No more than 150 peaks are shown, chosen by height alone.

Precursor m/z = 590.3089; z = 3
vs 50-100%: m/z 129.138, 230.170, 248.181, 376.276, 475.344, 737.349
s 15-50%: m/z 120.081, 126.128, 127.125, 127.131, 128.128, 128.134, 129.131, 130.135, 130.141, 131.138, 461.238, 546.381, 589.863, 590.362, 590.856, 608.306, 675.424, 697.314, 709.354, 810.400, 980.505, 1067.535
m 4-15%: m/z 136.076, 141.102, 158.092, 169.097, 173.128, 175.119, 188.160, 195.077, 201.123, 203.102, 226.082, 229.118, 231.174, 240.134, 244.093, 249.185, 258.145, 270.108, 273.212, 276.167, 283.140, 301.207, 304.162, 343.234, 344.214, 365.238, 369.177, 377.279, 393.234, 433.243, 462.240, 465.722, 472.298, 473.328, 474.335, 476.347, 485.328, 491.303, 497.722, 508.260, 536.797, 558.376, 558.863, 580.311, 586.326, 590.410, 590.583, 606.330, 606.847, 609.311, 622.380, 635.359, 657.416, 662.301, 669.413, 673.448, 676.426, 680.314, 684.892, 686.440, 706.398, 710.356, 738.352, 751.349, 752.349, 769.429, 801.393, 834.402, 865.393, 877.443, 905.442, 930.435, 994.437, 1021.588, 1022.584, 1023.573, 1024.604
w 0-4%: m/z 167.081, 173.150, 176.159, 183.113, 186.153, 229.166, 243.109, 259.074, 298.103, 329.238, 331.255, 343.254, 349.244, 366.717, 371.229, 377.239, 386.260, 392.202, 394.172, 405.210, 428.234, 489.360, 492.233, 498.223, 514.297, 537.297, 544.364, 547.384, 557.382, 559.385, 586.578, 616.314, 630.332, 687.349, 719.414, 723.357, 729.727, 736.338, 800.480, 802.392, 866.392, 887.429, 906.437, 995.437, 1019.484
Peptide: [TMT6plex]-AC[Carbamidomethyl]FEPANQM[Oxidation]VK[TMT6plex]
Chance of being right: 0.99
Other contenders: none
Modifications: a TMT 6/10/11-plex tag on the N-terminus, carbamidomethylation on C2, oxidation on M9 and a TMT 6/10/11-plex tag on K11 | Formula: C71[13C]8H127N17[15N]2O22S2 | Theoretical neutral mass: 1767.9054 Da | Intensity explained: 56% | Cleavages seen: 10 of 10 | Specificity: one end was not made by the enzyme
Annotation: y1 376.276; y2 475.344; y3 622.380; b1 301.207; b2 461.238; b3 608.306; b4 737.349; b5 834.402; b6 905.442; b7 1019.484; y4-CH4SO 686.440; y5-CH4SO 800.480; b6-H2O 887.429; a1 273.212; a2 433.243; a3 580.311; a4 709.354; a6 877.443; internal PAN 283.140; imm(F) 120.081; whole tag 230.170; tag reporter 126.128; tag reporter 127.125; tag reporter 127.131; tag reporter 128.128; tag reporter 128.134; tag reporter 129.131; tag reporter 129.138; tag reporter 130.135; tag reporter 130.141; tag reporter 131.138; whole tag M+1 231.174; y1 M+1 377.279; b2 M+1 462.240; y2 M+1 476.347; b3 M+1 609.311; a4 M+1 710.356; b4 M+1 738.352; b6 M+1 906.437

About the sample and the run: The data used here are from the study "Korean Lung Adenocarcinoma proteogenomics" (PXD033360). Species sampled: Homo sapiens. Experimental condition: material: lung tissue; clinical group: never-smoker lung adenocarcinoma without EGFR or ALK alteration; extract: tryptic peptides, high-pH reversed-phase fraction, global proteome; fraction: 23. Proteolysis was carried out with trypsin. Acquisition details: instrument Q Exactive, fragmentation HCD.